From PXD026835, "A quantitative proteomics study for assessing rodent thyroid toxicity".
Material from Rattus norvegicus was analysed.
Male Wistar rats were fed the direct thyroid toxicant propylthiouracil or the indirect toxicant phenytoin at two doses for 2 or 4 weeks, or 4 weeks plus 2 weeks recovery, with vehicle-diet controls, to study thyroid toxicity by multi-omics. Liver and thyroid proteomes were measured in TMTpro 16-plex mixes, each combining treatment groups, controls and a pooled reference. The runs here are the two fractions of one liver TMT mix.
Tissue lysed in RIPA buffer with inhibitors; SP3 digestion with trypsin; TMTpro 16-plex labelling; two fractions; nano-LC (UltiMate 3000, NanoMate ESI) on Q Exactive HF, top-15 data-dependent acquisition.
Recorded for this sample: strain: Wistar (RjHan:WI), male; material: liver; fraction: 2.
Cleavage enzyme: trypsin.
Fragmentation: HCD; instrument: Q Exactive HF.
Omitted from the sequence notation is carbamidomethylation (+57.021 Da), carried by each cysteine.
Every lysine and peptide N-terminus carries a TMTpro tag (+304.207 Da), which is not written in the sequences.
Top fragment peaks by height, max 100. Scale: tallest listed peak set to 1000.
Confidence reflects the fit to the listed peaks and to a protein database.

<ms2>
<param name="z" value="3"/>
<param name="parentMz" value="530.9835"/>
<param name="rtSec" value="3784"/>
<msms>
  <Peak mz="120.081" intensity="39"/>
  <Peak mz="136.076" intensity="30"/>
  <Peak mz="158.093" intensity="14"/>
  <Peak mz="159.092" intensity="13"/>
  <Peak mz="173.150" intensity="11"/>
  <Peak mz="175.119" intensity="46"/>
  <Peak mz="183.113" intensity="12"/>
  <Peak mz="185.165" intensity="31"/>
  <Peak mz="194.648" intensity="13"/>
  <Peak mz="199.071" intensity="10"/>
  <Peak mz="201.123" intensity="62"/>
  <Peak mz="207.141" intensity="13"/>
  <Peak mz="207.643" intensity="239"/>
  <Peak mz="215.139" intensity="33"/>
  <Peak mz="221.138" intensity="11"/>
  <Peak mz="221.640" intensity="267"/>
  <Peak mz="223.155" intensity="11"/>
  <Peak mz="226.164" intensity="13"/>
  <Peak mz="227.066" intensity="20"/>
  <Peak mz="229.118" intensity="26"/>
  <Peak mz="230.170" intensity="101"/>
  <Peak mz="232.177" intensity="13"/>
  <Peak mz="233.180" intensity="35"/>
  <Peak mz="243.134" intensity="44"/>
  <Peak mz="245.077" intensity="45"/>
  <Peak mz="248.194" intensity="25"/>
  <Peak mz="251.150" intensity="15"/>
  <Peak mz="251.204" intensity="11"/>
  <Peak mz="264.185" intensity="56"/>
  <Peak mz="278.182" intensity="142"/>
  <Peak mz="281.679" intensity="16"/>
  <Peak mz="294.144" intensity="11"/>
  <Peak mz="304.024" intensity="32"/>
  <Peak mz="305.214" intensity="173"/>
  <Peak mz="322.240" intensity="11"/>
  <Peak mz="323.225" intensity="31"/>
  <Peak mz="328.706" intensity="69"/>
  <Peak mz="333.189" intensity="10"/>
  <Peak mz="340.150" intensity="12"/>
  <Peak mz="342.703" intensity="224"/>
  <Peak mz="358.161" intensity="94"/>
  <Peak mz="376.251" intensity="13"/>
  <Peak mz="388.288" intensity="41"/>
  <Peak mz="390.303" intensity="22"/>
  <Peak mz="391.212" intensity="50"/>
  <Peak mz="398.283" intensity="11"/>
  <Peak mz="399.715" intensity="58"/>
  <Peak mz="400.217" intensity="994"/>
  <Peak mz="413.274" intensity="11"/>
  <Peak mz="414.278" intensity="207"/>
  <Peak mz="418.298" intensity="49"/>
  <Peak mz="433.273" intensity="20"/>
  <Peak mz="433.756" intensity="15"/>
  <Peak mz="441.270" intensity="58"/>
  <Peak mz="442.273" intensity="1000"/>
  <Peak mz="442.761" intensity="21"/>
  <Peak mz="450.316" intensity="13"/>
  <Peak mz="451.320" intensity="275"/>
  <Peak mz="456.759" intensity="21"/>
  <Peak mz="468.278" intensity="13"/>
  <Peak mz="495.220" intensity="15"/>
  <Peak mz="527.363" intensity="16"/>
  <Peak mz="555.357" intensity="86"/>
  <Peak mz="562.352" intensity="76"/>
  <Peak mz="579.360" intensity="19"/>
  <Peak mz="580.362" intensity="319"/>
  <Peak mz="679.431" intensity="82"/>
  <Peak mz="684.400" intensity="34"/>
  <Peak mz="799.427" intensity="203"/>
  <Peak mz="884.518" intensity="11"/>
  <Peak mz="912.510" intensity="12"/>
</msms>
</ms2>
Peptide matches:
1. HLEDLVEK: confident
Modified residues: only the fixed ones
Chemical formula: C59[13C]14H121N13[15N]4O21
Calculated mass: 1589.9274 Da
Precursor error: +0.8 ppm
Bond coverage: 7 of 7
Precursor neutral mass: 1589.929 Da
Matched peaks: internal DL-CO 201.12 | internal LE-CO 215.14 | b1++ 221.64 | y1++ 226.16 | internal ED-H2O 227.07 | internal DL 229.12 | internal LE 243.13 | internal ED 245.08 | b2++ 278.18 | y2-H2O++ 281.68 | cleaved tag 305.21 | internal LED-H2O 340.15 | b3++ 342.70 | internal LED 358.16 | b4-H2O++ 391.21 | b4++ 400.22 | a1+ 414.28 | b1+ 442.27 | y1+ 451.32 | b5++ 456.76 | a2+ 527.36 | b2+ 555.36 | y2-H2O+ 562.35 | y2+ 580.36 | y3+ 679.43 | b3+ 684.40 | b4+ 799.43 | a5+ 884.52 | b5+ 912.51